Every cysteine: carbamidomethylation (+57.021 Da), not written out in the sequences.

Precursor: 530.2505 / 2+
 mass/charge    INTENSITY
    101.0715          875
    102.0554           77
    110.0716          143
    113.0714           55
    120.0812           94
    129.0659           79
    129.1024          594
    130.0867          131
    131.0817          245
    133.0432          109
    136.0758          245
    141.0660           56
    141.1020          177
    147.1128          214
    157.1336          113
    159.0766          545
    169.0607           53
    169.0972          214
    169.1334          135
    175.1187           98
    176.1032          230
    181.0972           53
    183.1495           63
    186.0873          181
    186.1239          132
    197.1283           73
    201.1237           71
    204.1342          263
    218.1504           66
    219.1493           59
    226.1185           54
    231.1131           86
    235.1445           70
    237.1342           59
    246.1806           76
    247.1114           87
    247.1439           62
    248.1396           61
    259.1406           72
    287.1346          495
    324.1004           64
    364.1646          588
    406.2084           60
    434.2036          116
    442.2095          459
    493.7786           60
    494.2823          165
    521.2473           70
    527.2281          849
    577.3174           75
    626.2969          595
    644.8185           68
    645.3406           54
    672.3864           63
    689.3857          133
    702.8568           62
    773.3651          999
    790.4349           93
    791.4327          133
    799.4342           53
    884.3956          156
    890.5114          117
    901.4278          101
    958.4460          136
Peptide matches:
1. TGQFVYCGK (prob. 0.99)
Molecular formula: C47H70N12O14S
Calculated mass: 1058.4855 Da
Error: +0.9 ppm
Matched intensity: 69%
Source protein: Large ribosomal subunit protein uL2 (RPL8, P62917)
Residues: 84-92
Protein's organism: Homo sapiens
Order taken from the database: none
Peak identities: 101.0715 immonium Q, 120.0812 immonium F, 129.1024 y1-H2O, 130.0867 y1-NH3, 131.0817 a2, 133.0432 immonium C(cam), 136.0758 immonium Y, 141.0660 b2-H2O, 147.1128 y1, 159.0766 b2, 186.0873 int(GQ), 186.1239 y2-H2O, 204.1342 y2, 219.1493 int(FV-CO), 247.1439 int(FV), 259.1406 a3, 287.1346 b3, 324.1004 int(YC), 364.1646 y3, 406.2084 a4, 434.2036 b4, 521.2473 precursor-H2O(2+), 527.2281 y4, 626.2969 y5, 773.3651 y6, 884.3956 y7-NH3, 901.4278 y7, 958.4460 y8

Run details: organism=Homo sapiens. Recorded for this sample: strain: HUVEC; material: endothelial cell lysate immunoprecipitate; treatment: untreated; time: 0 min; method: nanoLC-MS/MS Q Exactive, label-free DDA. How were the ions fragmented? By HCD.